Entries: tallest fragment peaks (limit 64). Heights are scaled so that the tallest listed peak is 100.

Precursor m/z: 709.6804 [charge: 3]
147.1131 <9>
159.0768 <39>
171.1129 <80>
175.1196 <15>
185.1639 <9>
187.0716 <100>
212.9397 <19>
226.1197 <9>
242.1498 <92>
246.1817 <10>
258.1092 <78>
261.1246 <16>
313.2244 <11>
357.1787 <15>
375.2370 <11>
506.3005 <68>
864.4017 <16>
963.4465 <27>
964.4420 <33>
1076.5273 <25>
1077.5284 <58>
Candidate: DAAVAGLASTATYAGDADPYVK [probable, 90%]
Molecular formula: C93H143N23O34; Intensity explained: 68%; Cleavages seen: 6 of 21; Precursor neutral mass: 2126.019 Da
Marked peaks: b2 (187.0716), internal-AAV (242.1498), internal-AV (171.1129), b3 (258.1092), y4 (506.3005), a2 (159.0768), internal-PY (261.1246), b4 (357.1787), y2 (246.1817), y1 (147.1131)

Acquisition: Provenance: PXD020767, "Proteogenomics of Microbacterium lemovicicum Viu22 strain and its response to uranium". The biological source of the sample is Microbacterium sp. LEw-1055. Sample conditions: strain: Viu22. Protease for the digest: trypsin. The instrument in this experiment was Q Exactive HF.